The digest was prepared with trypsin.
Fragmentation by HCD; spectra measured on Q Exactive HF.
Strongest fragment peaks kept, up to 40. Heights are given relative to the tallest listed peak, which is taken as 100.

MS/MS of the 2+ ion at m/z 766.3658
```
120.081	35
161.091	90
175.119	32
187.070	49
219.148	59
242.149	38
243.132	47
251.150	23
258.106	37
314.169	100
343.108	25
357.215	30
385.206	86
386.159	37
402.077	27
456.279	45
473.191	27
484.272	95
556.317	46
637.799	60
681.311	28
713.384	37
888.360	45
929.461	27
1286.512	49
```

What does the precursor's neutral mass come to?
The m/z less the proton mass (1.00728), all multiplied by 2, is 1530.717 Da.

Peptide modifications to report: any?
No, there is none to report.

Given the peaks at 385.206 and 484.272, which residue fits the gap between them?
That is a gap of 99.066, so it matches valine (V) (residue mass 99.068).

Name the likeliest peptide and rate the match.
LEAAVTQSEQQGEAA [99%]

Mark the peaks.
161.09 y(2), 187.07 internal GE, 242.15 internal AAV, 243.13 b(2), 258.11 internal EQ, 314.17 b(3), 385.21 b(4), 456.28 a(5), 484.27 b(5), 713.38 b(7), 929.46 b(9)